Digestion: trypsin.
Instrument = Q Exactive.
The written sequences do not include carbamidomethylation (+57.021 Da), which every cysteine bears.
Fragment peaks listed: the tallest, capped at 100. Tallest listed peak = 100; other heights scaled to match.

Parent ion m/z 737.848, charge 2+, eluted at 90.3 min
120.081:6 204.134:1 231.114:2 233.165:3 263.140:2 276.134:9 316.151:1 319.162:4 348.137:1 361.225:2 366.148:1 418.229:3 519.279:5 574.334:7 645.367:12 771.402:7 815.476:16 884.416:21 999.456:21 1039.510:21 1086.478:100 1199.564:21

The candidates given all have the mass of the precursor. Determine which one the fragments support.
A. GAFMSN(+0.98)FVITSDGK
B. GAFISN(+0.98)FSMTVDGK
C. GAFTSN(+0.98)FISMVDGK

B = GAFISN(+0.98)FSMTVDGK. Compare the matched b and y ions: 4 for A, 9 for B and 5 for C.

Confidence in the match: firm
Peaks accounted for: 1086.478 -> y10 | 1199.564 -> y11 | 999.456 -> y9 | 884.416 -> y8 | 276.134 -> b3 | 120.081 -> F immonium | 519.279 -> y5 | 319.162 -> y3 | 418.229 -> y4 | 348.137 -> internal FSM-H2O | 366.148 -> internal FSM | 316.151 -> internal ISN(+0.98) | 204.134 -> y2